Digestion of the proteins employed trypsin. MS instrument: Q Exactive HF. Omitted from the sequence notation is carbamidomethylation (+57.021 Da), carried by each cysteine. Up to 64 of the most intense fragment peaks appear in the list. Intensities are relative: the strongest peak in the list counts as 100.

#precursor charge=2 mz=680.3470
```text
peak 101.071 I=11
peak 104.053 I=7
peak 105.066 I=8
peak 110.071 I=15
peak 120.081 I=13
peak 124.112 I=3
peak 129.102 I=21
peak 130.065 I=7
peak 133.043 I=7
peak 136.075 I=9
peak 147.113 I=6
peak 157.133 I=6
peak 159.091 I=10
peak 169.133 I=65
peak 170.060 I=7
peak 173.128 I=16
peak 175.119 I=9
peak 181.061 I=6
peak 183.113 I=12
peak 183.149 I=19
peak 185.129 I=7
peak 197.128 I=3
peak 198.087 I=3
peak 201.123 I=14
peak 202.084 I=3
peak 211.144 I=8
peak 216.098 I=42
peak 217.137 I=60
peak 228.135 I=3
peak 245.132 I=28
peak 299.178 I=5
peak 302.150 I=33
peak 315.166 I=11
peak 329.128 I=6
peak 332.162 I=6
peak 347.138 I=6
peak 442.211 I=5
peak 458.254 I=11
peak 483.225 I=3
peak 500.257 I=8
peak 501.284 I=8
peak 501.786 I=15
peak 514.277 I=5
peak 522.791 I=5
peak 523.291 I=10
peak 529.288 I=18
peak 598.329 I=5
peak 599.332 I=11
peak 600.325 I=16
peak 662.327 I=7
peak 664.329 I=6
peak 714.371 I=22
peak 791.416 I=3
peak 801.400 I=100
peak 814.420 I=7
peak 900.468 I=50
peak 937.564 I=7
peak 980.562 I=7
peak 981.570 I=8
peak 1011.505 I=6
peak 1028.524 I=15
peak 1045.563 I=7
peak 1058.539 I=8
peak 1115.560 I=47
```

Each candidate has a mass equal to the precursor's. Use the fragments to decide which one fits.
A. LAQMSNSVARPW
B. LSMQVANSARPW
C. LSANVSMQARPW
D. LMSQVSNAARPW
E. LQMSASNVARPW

D
The counts of b and y ions that match are 5 for A, 9 for B, 5 for C, 12 for D and 5 for E.

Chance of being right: 99%
Assigned peaks:
- 101.071: Q immonium
- 104.053: M immonium
- 159.091: W immonium
- 198.087: int(SQ-H2O)
- 202.084: int(SN)
- 216.098: int(SQ)
- 217.137: a2
- 228.135: int(QV)
- 245.132: b2
- 302.150: y2
- 315.166: int(SQV)
- 329.128: int(MSQ-H2O)
- 332.162: b3
- 347.138: int(MSQ)
- 442.211: b4-H2O
- 458.254: y3
- 529.288: y4
- 600.325: y5
- 714.371: y6
- 801.400: y7
- 900.468: y8
- 1011.505: y9-NH3
- 1028.524: y9
- 1058.539: b10
- 1115.560: y10